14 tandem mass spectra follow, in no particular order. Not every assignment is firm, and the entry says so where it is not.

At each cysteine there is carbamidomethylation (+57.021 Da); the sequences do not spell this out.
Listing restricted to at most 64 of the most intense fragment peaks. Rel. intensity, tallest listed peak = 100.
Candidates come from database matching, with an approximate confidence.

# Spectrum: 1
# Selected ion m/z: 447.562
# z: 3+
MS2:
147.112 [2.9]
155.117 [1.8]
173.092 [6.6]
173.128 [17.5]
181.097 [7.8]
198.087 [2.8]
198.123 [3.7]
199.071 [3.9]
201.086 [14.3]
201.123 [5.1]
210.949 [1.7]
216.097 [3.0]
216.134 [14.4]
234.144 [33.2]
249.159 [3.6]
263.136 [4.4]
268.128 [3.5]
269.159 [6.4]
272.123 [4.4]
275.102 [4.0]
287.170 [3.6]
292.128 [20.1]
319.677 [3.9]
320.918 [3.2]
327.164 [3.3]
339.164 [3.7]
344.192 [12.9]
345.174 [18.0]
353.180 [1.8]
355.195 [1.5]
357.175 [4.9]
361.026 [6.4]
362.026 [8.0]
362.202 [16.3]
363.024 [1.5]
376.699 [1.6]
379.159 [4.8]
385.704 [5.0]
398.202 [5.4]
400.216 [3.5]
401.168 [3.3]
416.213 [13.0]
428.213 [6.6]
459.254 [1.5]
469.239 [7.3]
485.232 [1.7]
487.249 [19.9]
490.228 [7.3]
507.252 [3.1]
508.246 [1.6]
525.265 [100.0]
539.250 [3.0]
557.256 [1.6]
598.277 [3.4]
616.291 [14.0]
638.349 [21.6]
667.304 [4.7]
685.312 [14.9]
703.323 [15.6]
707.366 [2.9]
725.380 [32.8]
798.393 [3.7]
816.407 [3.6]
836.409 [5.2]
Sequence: no peptide assigned

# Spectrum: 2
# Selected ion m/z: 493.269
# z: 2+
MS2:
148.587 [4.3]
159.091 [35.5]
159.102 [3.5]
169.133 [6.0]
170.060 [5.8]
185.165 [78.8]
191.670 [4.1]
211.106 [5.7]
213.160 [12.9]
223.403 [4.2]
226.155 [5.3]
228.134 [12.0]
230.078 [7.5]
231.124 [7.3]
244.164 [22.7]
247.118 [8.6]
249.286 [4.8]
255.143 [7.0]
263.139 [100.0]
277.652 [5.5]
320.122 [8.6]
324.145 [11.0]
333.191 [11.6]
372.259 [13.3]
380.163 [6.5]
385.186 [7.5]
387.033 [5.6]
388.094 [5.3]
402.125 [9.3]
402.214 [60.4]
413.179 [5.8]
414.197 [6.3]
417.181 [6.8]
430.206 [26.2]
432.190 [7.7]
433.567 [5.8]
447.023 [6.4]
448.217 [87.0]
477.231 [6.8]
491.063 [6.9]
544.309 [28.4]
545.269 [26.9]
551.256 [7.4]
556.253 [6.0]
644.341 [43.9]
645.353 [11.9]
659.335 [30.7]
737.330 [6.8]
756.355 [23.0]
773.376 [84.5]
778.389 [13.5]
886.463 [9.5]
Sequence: no peptide assigned

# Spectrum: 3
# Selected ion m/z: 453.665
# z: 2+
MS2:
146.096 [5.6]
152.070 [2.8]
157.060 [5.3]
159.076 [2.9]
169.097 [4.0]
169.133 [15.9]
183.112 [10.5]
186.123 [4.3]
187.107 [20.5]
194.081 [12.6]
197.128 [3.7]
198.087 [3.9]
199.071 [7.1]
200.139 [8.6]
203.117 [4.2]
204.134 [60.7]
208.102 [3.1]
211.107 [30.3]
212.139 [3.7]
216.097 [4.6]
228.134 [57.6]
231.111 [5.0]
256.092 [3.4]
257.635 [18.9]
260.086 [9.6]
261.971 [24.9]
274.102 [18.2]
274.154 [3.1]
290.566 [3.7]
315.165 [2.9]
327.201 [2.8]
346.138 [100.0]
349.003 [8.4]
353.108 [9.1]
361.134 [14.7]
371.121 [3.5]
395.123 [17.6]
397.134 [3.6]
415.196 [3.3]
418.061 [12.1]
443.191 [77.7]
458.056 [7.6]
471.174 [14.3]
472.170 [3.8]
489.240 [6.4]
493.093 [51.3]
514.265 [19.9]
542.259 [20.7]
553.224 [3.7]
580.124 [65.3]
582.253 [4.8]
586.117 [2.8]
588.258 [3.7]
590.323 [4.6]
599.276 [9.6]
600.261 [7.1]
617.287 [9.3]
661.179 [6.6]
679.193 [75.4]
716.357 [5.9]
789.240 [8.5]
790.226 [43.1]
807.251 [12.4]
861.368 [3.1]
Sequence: unidentified

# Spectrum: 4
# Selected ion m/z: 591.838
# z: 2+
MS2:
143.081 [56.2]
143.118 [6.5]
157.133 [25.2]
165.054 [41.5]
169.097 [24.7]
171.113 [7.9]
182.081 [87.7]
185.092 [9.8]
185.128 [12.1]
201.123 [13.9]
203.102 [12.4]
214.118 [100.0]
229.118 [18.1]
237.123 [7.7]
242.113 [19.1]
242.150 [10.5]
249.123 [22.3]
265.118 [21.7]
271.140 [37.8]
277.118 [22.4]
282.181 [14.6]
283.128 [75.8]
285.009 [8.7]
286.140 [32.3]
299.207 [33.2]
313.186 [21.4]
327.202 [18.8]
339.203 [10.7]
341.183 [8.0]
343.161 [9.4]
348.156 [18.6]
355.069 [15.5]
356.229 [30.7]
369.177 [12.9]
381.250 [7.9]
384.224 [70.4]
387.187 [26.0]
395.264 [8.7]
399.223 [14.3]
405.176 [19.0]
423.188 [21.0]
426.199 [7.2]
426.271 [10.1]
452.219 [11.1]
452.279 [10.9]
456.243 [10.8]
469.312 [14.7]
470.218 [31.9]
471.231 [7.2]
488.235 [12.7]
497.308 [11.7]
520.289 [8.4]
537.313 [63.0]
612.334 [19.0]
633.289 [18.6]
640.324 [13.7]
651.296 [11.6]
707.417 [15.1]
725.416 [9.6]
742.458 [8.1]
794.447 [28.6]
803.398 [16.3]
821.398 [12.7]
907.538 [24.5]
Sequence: no confident match

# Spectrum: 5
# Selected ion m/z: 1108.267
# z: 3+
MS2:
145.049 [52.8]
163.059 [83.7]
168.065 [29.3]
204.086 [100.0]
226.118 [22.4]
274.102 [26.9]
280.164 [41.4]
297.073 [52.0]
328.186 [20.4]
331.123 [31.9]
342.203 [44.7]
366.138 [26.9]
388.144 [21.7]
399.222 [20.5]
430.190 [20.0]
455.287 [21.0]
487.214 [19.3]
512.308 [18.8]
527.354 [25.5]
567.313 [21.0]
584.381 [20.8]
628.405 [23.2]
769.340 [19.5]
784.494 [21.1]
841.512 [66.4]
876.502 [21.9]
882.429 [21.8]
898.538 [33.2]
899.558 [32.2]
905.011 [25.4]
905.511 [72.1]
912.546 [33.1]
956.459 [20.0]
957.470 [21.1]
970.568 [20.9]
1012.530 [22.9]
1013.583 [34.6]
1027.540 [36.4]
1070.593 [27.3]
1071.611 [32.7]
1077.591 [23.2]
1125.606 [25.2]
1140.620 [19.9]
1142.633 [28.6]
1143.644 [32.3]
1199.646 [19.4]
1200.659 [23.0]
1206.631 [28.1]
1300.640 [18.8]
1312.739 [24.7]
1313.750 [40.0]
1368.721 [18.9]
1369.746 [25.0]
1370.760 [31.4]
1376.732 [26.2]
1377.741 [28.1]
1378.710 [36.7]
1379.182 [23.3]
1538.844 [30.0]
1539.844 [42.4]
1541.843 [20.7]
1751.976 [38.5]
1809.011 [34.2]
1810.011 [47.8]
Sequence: unidentified

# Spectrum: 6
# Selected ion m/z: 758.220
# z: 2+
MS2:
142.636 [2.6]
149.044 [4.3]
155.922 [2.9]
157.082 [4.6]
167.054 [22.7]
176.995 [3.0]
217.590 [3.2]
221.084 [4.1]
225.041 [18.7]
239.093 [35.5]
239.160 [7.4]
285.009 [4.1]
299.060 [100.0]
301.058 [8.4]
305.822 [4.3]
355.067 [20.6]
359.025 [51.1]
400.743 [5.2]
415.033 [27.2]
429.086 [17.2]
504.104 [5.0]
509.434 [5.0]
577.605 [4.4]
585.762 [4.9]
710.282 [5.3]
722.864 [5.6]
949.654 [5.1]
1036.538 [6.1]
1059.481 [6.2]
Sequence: unknown

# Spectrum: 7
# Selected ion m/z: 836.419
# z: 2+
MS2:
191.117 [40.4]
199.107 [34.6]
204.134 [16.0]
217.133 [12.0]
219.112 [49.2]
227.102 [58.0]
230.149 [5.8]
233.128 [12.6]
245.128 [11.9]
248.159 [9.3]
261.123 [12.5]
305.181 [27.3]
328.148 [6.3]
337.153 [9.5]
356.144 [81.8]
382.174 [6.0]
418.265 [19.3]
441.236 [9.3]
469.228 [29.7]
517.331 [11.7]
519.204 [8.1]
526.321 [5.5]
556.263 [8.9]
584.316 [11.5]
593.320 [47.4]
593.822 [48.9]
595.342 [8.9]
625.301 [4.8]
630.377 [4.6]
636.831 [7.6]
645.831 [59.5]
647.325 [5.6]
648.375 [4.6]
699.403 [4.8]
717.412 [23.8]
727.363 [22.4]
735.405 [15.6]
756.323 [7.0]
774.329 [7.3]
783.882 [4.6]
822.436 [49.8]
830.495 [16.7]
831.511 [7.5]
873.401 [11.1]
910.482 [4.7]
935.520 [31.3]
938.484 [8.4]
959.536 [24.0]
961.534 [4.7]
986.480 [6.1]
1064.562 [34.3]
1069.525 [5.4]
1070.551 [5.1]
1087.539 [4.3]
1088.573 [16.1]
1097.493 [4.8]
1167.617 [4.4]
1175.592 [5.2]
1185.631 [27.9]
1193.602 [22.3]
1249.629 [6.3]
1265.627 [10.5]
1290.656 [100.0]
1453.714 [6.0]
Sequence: no confident match

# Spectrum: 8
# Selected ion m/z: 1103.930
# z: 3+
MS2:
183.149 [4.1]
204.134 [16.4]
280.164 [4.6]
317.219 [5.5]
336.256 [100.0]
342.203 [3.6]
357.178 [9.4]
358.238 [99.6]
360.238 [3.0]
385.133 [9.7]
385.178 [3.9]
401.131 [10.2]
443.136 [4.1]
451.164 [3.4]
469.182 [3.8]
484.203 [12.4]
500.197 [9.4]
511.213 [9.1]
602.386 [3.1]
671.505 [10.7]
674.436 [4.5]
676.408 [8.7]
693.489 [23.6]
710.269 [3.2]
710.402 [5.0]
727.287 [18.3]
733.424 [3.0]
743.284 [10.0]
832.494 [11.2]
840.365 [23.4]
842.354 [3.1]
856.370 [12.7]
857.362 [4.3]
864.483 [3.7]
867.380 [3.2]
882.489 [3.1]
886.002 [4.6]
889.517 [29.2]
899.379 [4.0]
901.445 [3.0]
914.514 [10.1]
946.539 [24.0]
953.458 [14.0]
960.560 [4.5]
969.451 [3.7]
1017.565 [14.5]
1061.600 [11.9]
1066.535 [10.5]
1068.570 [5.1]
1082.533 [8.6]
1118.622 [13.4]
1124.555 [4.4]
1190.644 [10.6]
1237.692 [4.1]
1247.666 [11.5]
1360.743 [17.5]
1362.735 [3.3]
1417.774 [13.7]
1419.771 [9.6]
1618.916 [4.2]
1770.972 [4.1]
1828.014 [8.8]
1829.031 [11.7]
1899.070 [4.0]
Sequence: unassigned

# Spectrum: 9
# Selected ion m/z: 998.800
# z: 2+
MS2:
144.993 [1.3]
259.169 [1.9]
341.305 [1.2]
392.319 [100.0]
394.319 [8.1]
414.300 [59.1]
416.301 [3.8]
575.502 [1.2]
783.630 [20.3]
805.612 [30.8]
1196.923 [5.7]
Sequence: unassigned

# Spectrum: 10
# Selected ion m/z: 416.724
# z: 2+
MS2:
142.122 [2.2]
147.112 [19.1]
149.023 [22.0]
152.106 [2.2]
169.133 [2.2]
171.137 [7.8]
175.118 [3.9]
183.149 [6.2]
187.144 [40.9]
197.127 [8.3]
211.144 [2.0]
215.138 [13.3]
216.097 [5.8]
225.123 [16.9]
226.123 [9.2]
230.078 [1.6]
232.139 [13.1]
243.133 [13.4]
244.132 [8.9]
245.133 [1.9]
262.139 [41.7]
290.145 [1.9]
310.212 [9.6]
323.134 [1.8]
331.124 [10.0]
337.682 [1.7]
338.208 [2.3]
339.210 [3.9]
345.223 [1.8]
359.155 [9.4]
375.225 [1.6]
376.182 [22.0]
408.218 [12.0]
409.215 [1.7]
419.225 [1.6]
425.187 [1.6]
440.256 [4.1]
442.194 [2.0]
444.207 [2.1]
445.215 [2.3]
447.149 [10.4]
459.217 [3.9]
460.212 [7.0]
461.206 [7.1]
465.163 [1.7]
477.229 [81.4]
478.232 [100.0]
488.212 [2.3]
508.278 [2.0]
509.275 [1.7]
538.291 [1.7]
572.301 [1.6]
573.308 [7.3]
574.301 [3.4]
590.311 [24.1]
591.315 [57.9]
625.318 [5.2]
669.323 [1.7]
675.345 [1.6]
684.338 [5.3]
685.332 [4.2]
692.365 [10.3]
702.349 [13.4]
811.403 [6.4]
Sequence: K[Acetyl]ALQ[Deamidated]SN[Deamidated]K (90%)
Modified residues: acetylation on K1, deamidation on Q4 and deamidation on N6
Monoisotopic mass: 831.4338 Da
Share of listed intensity explained: 41%
Ion assignments: 147.11: y1; 262.14: y2; 478.23: y4; 591.32: y5; 244.13: y2-H2O; 460.21: y4-H2O; 461.21: y4-NH3; 573.31: y5-H2O; 225.12: b2-NH3; 338.21: b3-NH3; 669.32: b6-NH3; 408.22: precursor-NH3 2+; 245.13: y2-H2O isotope; 574.30: y5-H2O isotope

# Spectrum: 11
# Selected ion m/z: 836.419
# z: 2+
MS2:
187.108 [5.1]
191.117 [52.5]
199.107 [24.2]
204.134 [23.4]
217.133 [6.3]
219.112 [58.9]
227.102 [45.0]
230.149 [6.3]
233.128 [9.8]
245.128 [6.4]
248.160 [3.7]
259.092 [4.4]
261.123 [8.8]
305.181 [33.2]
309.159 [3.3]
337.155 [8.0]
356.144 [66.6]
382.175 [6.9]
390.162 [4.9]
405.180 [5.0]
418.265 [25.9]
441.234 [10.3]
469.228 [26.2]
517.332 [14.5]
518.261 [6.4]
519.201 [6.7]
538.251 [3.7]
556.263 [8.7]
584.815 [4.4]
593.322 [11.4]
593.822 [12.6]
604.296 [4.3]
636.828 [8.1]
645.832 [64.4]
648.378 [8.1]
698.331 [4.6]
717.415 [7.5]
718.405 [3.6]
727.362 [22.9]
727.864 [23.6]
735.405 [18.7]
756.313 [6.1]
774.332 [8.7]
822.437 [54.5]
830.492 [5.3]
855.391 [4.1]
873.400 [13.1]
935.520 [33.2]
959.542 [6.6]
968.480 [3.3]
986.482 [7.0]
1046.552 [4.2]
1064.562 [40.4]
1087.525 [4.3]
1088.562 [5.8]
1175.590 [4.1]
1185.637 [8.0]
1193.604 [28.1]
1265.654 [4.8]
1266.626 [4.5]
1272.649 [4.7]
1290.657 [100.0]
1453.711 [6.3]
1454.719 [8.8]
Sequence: none found

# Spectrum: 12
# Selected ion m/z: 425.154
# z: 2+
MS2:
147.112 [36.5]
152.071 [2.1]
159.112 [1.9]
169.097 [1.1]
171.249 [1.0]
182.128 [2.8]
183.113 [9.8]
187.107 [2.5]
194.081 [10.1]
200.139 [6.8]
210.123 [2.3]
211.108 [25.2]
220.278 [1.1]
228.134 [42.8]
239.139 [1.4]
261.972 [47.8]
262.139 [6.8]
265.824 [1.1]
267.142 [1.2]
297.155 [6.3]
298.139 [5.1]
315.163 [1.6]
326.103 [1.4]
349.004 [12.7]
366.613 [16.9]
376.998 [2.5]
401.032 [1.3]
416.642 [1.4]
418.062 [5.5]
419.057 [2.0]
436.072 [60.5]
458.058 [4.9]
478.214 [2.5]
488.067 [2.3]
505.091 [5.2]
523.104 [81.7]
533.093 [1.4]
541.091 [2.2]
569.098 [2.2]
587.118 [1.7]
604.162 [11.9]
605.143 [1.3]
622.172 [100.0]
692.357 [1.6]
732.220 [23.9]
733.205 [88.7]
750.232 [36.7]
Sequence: no peptide assigned

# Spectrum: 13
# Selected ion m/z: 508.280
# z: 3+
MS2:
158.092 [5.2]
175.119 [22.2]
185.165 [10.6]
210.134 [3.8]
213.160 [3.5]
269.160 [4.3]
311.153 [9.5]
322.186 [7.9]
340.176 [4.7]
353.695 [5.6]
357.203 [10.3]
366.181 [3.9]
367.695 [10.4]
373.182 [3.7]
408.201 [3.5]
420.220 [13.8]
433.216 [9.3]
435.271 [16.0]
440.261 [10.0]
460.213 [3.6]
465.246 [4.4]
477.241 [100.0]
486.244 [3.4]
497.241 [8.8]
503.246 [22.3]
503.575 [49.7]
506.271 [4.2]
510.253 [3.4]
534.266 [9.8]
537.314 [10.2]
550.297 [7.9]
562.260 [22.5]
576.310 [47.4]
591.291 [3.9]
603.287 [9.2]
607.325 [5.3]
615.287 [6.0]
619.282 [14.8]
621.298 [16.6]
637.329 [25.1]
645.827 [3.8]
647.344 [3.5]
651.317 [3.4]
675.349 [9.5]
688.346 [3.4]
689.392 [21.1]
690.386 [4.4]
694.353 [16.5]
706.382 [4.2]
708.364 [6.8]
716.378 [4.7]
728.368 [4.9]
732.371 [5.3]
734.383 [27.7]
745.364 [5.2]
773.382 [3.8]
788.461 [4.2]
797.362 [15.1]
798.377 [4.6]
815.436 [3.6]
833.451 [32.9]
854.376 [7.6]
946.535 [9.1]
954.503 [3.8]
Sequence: unknown

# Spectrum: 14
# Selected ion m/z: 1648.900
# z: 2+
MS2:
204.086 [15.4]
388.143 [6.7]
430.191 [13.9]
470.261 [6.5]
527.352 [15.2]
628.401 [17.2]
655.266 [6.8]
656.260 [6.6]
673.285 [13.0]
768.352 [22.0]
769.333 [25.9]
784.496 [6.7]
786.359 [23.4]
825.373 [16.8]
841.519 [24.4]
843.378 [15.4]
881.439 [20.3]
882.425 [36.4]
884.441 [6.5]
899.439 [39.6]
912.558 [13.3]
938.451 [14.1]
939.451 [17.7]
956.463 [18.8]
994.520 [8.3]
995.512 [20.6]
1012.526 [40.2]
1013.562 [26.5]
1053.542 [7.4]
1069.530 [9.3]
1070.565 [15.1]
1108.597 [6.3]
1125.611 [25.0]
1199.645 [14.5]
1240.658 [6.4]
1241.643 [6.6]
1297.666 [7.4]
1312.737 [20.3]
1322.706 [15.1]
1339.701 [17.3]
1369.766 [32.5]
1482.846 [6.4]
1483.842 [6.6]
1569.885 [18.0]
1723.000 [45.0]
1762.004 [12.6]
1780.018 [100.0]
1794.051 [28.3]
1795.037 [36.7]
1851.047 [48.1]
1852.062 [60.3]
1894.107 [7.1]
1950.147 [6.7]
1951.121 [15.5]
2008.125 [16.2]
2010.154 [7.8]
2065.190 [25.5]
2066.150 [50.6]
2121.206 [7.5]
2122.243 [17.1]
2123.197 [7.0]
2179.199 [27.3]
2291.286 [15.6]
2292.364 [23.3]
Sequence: unidentified

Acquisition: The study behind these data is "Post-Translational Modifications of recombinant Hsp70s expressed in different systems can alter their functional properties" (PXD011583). The spectra were recorded on Q Exactive.